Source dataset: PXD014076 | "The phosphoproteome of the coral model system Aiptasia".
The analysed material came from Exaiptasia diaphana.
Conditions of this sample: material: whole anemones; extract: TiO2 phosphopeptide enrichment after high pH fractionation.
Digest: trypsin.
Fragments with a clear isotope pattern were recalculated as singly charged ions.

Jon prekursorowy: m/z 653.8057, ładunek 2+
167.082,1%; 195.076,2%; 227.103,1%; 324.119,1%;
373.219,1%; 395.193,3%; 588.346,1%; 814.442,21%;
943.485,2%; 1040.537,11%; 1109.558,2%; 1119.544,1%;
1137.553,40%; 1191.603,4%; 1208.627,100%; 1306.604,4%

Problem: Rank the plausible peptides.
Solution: VS[Phospho]PEPESKPTR (0.99)

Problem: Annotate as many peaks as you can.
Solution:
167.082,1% ?; 195.076,2% ?; 227.103,1% ?; 324.119,1% ?;
373.219,1% y3; 395.193,3% b4-H3PO4; 588.346,1% y5; 814.442,21% y7;
943.485,2% y8; 1040.537,11% y9; 1109.558,2% y10-H3PO4; 1119.544,1% ?;
1137.553,40% ?; 1191.603,4% ?; 1208.627,100% ?; 1306.604,4% parent

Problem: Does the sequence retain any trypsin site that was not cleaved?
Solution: Zero missed sites.

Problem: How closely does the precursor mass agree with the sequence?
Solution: A theoretical m/z of 653.8056 puts the error at +0.2 ppm.